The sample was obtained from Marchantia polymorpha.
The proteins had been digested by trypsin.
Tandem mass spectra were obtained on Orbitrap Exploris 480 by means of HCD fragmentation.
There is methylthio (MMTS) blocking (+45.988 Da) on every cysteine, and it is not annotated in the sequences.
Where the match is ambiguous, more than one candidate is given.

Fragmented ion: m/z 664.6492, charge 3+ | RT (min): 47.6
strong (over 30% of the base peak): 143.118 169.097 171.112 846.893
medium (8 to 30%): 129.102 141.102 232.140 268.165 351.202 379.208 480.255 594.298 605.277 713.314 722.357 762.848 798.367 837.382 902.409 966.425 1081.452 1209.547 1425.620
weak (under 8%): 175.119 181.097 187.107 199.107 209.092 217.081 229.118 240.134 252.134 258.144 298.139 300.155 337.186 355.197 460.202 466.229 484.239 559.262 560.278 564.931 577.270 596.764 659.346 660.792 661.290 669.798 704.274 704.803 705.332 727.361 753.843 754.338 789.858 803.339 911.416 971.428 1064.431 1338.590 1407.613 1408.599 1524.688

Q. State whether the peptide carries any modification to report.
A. No, none.

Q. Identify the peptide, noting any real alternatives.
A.
  AVEPAVSEKDEDQNTFGR (99%)

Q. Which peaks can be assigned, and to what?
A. 175.119 is y(1) | 232.140 is y(2) | 379.208 is y(3) | 480.255 is y(4) | 594.298 is y(5) | 722.357 is y(6) | 837.382 is y(7) | 966.425 is y(8) | 1081.452 is y(9) | 1209.547 is y(10) | 605.277 is y(10)++ | 1338.590 is y(11) | 669.798 is y(11)++ | 1425.620 is y(12) | 713.314 is y(12)++ | 1524.688 is y(13) | 762.848 is y(13)++ | 798.367 is y(14)++ | 846.893 is y(15)++ | 564.931 is y(15)+++ | 911.416 is y(16)++ | 171.112 is b(2) | 300.155 is b(3) | 577.270 is y(5)-NH3 | 705.332 is y(6)-NH3 | 1064.431 is y(9)-NH3 | 596.764 is y(10)-NH3++ | 660.792 is y(11)-H2O++ | 661.290 is y(11)-NH3++ | 1407.613 is y(12)-H2O | 1408.599 is y(12)-NH3 | 704.803 is y(12)-NH3++ | 753.843 is y(13)-H2O++ | 754.338 is y(13)-NH3++ | 789.858 is y(14)-NH3++ | 902.409 is y(16)-H2O++ | 143.118 is a(2) | 141.102 is internal-PA-CO | 169.097 is internal-PA | 187.107 is internal-VS | 217.081 is internal-SE | 229.118 is internal-VE | 240.134 is internal-EK-H2O | 258.144 is internal-EK | 268.165 is internal-PAV | 298.139 is internal-EPA | 355.197 is internal-PAVS | 460.202 is internal-SEKD | 484.239 is internal-PAVSE